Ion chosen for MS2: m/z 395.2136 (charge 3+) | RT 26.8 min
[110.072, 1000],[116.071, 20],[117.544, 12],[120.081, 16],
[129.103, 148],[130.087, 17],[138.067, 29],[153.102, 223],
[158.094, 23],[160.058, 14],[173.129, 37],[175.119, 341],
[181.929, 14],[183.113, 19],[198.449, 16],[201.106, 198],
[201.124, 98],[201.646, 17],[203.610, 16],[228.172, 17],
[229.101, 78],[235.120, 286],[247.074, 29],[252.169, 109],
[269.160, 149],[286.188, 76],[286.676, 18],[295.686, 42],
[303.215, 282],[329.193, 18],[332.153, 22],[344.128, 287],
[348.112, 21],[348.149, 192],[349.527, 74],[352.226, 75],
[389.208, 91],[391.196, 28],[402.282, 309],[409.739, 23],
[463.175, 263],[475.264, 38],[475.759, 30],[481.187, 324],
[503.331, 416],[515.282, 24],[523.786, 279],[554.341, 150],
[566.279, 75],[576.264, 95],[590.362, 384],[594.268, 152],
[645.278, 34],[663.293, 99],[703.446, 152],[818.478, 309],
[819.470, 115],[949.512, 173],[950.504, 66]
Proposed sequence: HPMDLSTVKR
How sure: 0.99
Elemental formula: C50H86N16O15S | Monoisotopic mass: 1182.6179 Da | Precursor error: +0.9 ppm | Bond coverage: 9 of 9 | Measured neutral mass: 1182.619 Da | Order not shown by the fragments: none
Annotated peaks:
- imm(H), 110.072
- y(4), 503.331
- y(5), 590.362
- y(1), 175.119
- b(4), 481.187
- y(3), 402.282
- y(7), 818.478
- int. PMD, 344.128
- b(2), 235.120
- y(2), 303.215
- y(9)^2+, 523.786
- b(4)-H2O, 463.175
- int. PM-CO, 201.106
- b(3)-H2O, 348.149
- y(8), 949.512
- b(5), 594.268
- y(6), 703.446
- y(4)^2+, 252.169
- b(6)-H2O, 663.293
- int. LS, 201.124
- b(5)-H2O, 576.264
- prec-H2O^3+, 389.208
- int. PM, 229.101
- y(2)-NH3, 286.188
- a(5), 566.279
- y(6)^2+, 352.226
- y(9)^3+, 349.527
- y(5)^2+, 295.686
- y(8)^2+, 475.264
- int. LS-CO, 173.129
- int. MD, 247.074
- y(9)-NH3^2+, 515.282
- y(7)^2+, 409.739
- y(1)-NH3, 158.094
- b(6)-H2O^2+, 332.153
- int. LS-H2O, 183.113
- y(5)-H2O^2+, 286.676
- y(3)^2+, 201.646
- int. VK, 228.172

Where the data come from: Derived from Homo sapiens. The proteins were cleaved with trypsin. Which fragmentation method? HCD.